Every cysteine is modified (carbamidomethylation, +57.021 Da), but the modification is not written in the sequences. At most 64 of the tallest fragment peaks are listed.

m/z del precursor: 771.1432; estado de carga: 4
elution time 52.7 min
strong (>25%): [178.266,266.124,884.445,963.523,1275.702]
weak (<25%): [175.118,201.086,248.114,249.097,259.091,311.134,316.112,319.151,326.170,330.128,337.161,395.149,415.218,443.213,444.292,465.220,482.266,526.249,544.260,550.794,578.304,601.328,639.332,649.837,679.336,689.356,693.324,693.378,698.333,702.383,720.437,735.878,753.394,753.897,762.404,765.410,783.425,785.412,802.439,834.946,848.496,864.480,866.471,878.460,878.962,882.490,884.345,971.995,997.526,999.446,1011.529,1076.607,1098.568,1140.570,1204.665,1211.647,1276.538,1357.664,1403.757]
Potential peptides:
  ETVKPVEVEEGESVVLPCHPPPSAEPLR 0.90
Modified residues: only the fixed ones
Bonds covered: 13 of 27
Neutral mass: 3080.544 Da
Order not shown by the fragments: E1-E7, G11-E12, P17-C18, P21-L27
Labelled peaks:
y1: 175.12
int(EEG): 316.11
int(PVE): 326.17
int(PCH): 395.15
int(ESVV): 415.22
y9^2: 482.27
y10^2: 550.79
y12^2: 679.34
b13-18^2: 698.33
y13^2: 735.88
b7-18: 765.41
b7: 783.43
y14^2: 785.41
y15^2: 834.95
b8-18: 864.48
y8: 866.47
y16^2: 878.46
y16^2 13C: 878.96
b8: 882.49
y9: 963.52
b9: 1011.53
b10: 1140.57
y12: 1357.66

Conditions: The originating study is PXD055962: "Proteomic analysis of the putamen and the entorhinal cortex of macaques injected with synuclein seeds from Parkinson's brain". Experimental condition: organism: Papio (baboon). The digestion used trypsin. Instrument used: Orbitrap Fusion Lumos. Fragmentation used: HCD.